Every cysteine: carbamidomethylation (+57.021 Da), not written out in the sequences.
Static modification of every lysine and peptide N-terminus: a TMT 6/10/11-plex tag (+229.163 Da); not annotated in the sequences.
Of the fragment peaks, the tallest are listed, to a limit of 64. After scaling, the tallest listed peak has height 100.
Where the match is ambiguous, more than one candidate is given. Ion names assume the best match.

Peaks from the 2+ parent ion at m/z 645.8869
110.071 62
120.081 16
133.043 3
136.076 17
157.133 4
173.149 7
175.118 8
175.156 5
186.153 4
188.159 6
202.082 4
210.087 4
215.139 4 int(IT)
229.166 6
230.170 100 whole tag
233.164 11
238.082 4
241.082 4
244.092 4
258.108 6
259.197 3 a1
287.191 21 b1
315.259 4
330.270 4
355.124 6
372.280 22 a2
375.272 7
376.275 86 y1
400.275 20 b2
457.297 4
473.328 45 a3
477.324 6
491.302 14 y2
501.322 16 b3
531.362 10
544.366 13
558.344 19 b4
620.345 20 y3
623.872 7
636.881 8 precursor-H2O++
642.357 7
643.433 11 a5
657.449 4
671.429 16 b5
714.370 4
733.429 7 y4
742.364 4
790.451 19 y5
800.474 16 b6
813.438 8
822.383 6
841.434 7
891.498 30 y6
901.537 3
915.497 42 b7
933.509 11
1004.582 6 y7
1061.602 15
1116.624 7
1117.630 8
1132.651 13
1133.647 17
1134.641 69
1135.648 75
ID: GITGIEDK
ID confidence: near certain, 99%
Modified residues: only the fixed ones
Calculated monoisotopic mass: 1289.7597 Da
Error: -0.3 ppm
Matched intensity: 51%
Cleavages seen: 7 of 7
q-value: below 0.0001
Protein: Transketolase (Tkt, P40142)
Residues: 247-254
Organism: Mus musculus
Precursor neutral mass: 1289.759 Da
Residues whose order the peaks leave open: none

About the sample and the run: Organism: Mus musculus. Conditions of this sample: strain: C57BL/6N; sex: male and female mixed in TMT set. The digest was prepared with trypsin. The spectra come from Orbitrap Exploris 240, and fragmentation was by HCD.